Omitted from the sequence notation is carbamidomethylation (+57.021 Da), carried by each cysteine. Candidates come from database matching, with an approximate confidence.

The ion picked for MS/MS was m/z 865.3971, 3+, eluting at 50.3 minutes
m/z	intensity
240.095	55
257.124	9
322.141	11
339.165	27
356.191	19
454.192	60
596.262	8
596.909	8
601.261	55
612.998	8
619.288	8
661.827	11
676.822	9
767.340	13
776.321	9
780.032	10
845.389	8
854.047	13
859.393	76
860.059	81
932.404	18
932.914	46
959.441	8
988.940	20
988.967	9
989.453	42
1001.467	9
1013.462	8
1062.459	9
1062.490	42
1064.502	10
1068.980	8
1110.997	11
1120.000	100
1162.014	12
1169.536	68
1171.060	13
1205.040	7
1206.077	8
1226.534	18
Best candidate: unidentified
Precursor neutral mass: 2593.169 Da

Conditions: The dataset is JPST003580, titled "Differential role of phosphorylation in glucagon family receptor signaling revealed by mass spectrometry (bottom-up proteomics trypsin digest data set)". The sample material stems from Homo sapiens. The sample: strain: FreeStyle 293-F; material: cells; treatment: vehicle (DMSO); time: 10 min. The proteins were cleaved with trypsin.